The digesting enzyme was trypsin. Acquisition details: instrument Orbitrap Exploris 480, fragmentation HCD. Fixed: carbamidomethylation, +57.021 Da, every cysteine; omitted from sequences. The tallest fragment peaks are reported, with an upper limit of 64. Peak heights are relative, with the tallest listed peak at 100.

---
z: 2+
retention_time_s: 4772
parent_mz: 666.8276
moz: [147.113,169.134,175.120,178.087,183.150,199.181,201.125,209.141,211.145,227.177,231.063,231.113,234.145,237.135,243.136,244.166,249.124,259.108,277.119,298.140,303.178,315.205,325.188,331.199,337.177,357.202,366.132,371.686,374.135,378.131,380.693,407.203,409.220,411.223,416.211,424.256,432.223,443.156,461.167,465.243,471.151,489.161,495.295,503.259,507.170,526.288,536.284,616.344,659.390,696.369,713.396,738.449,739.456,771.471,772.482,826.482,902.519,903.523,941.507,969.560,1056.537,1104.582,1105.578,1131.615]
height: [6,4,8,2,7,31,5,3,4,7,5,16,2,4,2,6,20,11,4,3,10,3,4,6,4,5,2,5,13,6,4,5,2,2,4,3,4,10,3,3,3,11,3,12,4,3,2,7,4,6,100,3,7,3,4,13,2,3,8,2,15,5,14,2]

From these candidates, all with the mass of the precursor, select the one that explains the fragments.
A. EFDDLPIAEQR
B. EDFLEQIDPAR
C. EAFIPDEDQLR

A - EFDDLPIAEQR.

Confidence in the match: 99%
Marked peaks:
ion	m/z
y1	175.120
internal LP-28	183.150
internal LP	211.145
internal DD	231.063
a2	249.124
b2-18	259.108
b2	277.119
y2	303.178
y6(2+)	357.202
b3-18	374.135
internal FDD	378.131
internal PIAE	411.223
y3	432.223
b4-18	489.161
y4	503.259
b4	507.170
y5	616.344
y6-17	696.369
y6	713.396
y7	826.482
y8	941.507
y9	1056.537